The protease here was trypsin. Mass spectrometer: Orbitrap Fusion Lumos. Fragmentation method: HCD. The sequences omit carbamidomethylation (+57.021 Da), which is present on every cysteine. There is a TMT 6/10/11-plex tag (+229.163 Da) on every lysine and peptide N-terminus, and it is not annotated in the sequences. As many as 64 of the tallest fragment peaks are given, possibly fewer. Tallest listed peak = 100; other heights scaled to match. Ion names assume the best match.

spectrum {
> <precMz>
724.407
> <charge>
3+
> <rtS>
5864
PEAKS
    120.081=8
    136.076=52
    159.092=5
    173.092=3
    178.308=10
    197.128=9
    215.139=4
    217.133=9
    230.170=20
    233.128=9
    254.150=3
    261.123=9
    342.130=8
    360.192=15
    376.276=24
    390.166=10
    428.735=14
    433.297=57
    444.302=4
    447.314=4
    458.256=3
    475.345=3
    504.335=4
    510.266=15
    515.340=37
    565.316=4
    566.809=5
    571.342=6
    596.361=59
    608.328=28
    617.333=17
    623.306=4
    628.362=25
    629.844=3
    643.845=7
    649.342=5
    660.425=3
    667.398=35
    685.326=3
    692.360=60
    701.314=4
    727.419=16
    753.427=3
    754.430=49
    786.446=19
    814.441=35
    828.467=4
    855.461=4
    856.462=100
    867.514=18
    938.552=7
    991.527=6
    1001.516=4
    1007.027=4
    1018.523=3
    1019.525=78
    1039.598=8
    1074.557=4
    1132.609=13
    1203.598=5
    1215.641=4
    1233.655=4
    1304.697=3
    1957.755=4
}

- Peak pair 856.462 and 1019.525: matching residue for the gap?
  That is a gap of 163.063, so it matches tyrosine (Y) (residue mass 163.063).

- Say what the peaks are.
  376.276 y1 +K, 433.297 y2 +G, 596.361 y3 +Y, 667.398 y4 +A, 754.430 y5 +S, 867.514 y6 +L, 938.552 y7 +A, 1039.598 y8 +T, 444.302 b2 +TL, 515.340 b3 +A, 727.419 b5 +PD, 856.462 b6 +E, 1019.525 b7 +Y, 1132.609 b8 +I, 1233.655 b9 +T, 1304.697 b10 +A, 1001.516 b7-H2O, 1215.641 b9-H2O, 828.467 a6, 991.527 a7, 173.092 int. TA, 197.128 int. IT-H2O, 215.139 int. IT, 342.130 int. PDE, 136.076 immonium Y, 230.170 intact tag

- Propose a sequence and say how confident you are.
  TLAPDEYITALSAYGK, probability 99%

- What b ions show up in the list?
  b2, b3, b5, b6, b7, b8, b9 and b10.

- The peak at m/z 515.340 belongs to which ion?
  m/z 515.340, ion b3, the first 3 residues (TLA), charge 1+.

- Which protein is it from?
  Jacalin-related lectin 34 (JAL34, O04310), residues 51 to 66 (other genes whose proteins hold it: 4).